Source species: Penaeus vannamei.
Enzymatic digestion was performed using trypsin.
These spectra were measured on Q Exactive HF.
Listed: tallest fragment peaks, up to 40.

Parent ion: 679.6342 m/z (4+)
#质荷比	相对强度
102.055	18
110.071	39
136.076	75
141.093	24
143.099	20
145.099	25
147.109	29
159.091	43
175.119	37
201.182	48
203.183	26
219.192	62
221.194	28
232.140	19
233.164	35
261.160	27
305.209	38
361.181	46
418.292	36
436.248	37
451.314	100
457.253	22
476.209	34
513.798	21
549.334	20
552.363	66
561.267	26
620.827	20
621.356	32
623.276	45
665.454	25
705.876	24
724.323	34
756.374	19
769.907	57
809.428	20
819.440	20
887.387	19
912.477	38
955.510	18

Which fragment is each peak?
y1+ = 451.314, y2+ = 552.363, y3+ = 665.454, b1+ = 418.292, b8++ = 620.827, b10++ = 705.876, b11++ = 769.907, b12++ = 819.440, b14++ = 912.477, E immonium = 102.055, H immonium = 110.071, intact tag = 305.209

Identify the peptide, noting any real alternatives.
[iTRAQ8plex]-IEDVQVHDLGQVGEVQITK[iTRAQ8plex] (prob. 99%)

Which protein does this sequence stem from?
Heat shock protein 60 (HSP60, C0LI99), residues 333 to 351 (not unique: other genes encoding it, 1).